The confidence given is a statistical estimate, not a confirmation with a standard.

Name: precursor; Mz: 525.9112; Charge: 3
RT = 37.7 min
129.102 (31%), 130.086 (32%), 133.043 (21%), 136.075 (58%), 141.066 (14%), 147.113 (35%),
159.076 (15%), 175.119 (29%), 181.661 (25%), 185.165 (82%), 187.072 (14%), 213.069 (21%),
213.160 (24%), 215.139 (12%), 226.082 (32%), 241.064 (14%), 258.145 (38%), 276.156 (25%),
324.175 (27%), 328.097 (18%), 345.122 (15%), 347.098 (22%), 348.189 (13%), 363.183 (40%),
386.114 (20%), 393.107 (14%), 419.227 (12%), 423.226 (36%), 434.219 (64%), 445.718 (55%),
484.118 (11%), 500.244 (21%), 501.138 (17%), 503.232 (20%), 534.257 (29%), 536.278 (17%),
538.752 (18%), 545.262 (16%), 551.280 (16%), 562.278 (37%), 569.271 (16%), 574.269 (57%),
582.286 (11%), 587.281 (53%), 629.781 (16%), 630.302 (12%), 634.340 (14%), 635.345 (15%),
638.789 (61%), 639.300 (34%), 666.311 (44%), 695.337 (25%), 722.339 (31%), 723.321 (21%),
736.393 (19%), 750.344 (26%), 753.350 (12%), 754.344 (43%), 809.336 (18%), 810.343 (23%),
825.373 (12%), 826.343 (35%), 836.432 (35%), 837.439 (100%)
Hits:
- GEIEAADAGDC[+57.0215]GVRR (prob. 99%)
Mods: carbamidomethylation on C11; Calculated mass: 1574.7107 Da; Error: +0.7 ppm; Explained intensity: 21%; Cleavages seen: 8 of 14; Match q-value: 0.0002; Taxon: Mycobacterium tuberculosis; Neutral mass: 1574.712 Da; Order taken from the database: G1-E2, A8-D10, C11-R14
Ion assignments:
129.102 (31%) [unknown], 130.086 (32%) [unknown], 133.043 (21%) [imm. C(cam)], 136.075 (58%) [unknown], 141.066 (14%) [unknown], 147.113 (35%) [unknown],
159.076 (15%) [a(2)], 175.119 (29%) [y(1)], 181.661 (25%) [unknown], 185.165 (82%) [unknown], 187.072 (14%) [b(2)], 213.069 (21%) [unknown],
213.160 (24%) [unknown], 215.139 (12%) [unknown], 226.082 (32%) [unknown], 241.064 (14%) [unknown], 258.145 (38%) [unknown], 276.156 (25%) [unknown],
324.175 (27%) [y(5)++], 328.097 (18%) [unknown], 345.122 (15%) [unknown], 347.098 (22%) [unknown], 348.189 (13%) [unknown], 363.183 (40%) [unknown],
386.114 (20%) [unknown], 393.107 (14%) [unknown], 419.227 (12%) [unknown], 423.226 (36%) [unknown], 434.219 (64%) [unknown], 445.718 (55%) [y(8)++],
484.118 (11%) [unknown], 500.244 (21%) [b(5)], 501.138 (17%) [unknown], 503.232 (20%) [y(9)++], 534.257 (29%) [unknown], 536.278 (17%) [unknown],
538.752 (18%) [y(10)++], 545.262 (16%) [unknown], 551.280 (16%) [unknown], 562.278 (37%) [unknown], 569.271 (16%) [unknown], 574.269 (57%) [y(11)++],
582.286 (11%) [unknown], 587.281 (53%) [unknown], 629.781 (16%) [y(12)-H2O++], 630.302 (12%) [unknown], 634.340 (14%) [unknown], 635.345 (15%) [unknown],
638.789 (61%) [y(12)++], 639.300 (34%) [unknown], 666.311 (44%) [unknown], 695.337 (25%) [y(13)++], 722.339 (31%) [unknown], 723.321 (21%) [unknown],
736.393 (19%) [unknown], 750.344 (26%) [unknown], 753.350 (12%) [unknown], 754.344 (43%) [unknown], 809.336 (18%) [unknown], 810.343 (23%) [unknown],
825.373 (12%) [unknown], 826.343 (35%) [unknown], 836.432 (35%) [unknown], 837.439 (100%) [unknown]

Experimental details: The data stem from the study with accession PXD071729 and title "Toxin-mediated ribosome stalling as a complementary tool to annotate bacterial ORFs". Sample origin: Mycobacterium tuberculosis H37Rv. Protease: trypsin. Measured on Orbitrap Eclipse.